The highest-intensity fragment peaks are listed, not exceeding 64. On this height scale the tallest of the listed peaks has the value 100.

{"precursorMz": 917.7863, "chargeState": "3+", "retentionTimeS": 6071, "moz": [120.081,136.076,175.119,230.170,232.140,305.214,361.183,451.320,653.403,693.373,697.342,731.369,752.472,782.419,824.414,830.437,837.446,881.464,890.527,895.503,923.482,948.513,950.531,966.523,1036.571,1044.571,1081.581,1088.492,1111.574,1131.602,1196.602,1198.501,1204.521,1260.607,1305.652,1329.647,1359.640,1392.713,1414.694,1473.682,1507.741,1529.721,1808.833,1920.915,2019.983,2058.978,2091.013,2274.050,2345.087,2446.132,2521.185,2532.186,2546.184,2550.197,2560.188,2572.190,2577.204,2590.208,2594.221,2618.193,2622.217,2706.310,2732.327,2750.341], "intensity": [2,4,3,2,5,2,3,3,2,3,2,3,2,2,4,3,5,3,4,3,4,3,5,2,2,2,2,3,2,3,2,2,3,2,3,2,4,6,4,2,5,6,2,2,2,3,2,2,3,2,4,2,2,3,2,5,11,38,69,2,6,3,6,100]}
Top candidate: (+304.21)-TASEMVLADDNFSTIVAAVEEGR and a sodium ion in place of a proton (+21.982 Da), position not fixed by the fragments
ID confidence: 90%
Labelled peaks: 120.081 [F immonium], 175.119 [y1], 232.140 [y2], 305.214 [whole tag], 361.183 [y3], 693.373 [b4], 731.369 [y7], 824.414 [b5], 830.437 [y8], 923.482 [b6], 1036.571 [b7], 1044.571 [y10], 1131.602 [y11], 1359.640 [b10], 1392.713 [y13], 1473.682 [b11], 1529.721 [y14], 1808.833 [b14], 2058.978 [y19], 2560.188 [b22-NH3]

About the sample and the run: Sampled organism(s): Rattus norvegicus. Recorded for this sample: material: hippocampus; time: young adult (8 weeks old at start); tmt mix: ethanol gavage and water gavage rats; fraction: 16. The sample was digested using trypsin. Instrument: Q Exactive HF.